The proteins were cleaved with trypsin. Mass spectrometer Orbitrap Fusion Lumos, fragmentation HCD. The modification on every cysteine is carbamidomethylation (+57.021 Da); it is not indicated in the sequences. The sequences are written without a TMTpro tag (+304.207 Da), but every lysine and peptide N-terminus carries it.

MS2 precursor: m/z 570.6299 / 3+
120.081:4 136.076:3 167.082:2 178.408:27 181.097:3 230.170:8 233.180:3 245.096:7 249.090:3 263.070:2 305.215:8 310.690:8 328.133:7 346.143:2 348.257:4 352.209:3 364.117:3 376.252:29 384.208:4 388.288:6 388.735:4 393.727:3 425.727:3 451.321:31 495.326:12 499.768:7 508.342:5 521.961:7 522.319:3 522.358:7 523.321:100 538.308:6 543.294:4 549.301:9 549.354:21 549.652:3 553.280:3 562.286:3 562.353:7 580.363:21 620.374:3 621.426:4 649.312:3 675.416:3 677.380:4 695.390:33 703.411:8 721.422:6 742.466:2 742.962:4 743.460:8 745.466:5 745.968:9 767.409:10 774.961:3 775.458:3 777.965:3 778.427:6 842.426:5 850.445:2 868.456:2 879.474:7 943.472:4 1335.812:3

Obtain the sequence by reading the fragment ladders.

The precursor at m/z 570.6299, charge 3+, has a neutral mass of 1708.868 Da.

y ladder from the C-terminus, baseline water + proton = 19.018:
y1 451.321: +432.303 = K(+304.21)
y2 580.363: +129.042 = E
y3 695.390: +115.027 = D
y4 842.426: +147.036 = M(+15.99)
y5 943.472: +101.046 = T
Gap between the last y ion and the whole peptide (MH+): 766.40 = residues not identified by this step

b ions in order from the N-terminus, measured from a proton (1.007):
b1 376.252: +375.245 = A with the terminal +304.21
b2 523.321: +147.069 = F
b3 620.374: +97.053 = P
b4 767.409: +147.035 = M(+15.99)
b5 868.456: +101.047 = T

The peptide in the match is AFPM(+15.99)TM(+15.99)DEK, at 1708.866 Da by calculation.

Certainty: 99%
Interpreted peaks: 120.08 = immonium F, 245.10 = internal PM(+15.99), 249.09 = internal M(+15.99)T, 263.07 = internal M(+15.99)D, 305.22 = tag ion, 328.13 = internal PM(+15.99)T-18, 346.14 = internal PM(+15.99)T, 348.26 = a1, 364.12 = internal TM(+15.99)D, 376.25 = b1, 451.32 = y1, 495.33 = a2, 523.32 = b2, 549.30 = precursor-64^3+, 562.35 = y2-18, 580.36 = y2, 620.37 = b3, 677.38 = y3-18, 695.39 = y3, 703.41 = b4-64, 767.41 = b4, 778.43 = y4-64, 842.43 = y4, 850.45 = b5-18, 868.46 = b5, 879.47 = y5-64, 943.47 = y5